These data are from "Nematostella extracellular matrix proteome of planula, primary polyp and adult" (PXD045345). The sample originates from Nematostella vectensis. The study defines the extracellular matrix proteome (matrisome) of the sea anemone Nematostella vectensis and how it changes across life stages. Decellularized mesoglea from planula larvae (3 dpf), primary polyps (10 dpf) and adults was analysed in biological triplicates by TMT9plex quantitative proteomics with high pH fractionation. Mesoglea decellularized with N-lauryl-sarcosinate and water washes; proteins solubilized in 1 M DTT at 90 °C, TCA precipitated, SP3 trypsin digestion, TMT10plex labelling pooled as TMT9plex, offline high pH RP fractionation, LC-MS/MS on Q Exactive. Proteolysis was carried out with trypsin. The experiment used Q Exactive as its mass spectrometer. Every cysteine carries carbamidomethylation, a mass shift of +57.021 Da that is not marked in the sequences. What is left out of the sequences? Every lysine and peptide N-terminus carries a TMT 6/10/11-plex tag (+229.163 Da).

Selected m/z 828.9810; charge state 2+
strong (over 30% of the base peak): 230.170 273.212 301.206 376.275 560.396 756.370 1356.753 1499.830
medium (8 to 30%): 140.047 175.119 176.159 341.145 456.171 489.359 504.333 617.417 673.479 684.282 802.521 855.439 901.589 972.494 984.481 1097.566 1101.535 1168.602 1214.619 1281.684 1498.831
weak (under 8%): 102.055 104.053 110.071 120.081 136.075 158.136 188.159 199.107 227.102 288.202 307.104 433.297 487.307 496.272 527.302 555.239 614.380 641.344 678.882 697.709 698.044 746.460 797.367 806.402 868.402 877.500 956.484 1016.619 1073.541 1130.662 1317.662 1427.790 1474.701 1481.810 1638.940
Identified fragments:
102.055 imm E
199.107 int(PE-CO)
227.102 int(PE)
230.170 intact tag
273.212 a1
301.206 b1
341.145 int(PEN)
376.275 y1
456.171 int(PEND)
489.359 y2
527.302 b3
555.239 int(PENDV)
560.396 y3
641.344 b4
673.479 y4
678.882 y10++
684.282 int(PENDVE)
756.370 b5
802.521 y5
855.439 b6
901.589 y6
956.484 a7
984.481 b7
1016.619 y7
1097.566 b8
1130.662 y8
1168.602 b9
1281.684 b10
1356.753 y10
Hits:
1. APENDVEIAIK: very strong, 99%
Calculated monoisotopic mass: 1655.9500 Da
Mass error: -1.5 ppm
Matched intensity: 71%
Bond coverage: 9 of 10
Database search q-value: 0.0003
Protein's organism: Nematostella vectensis
Residues whose order the peaks leave open: P2-E3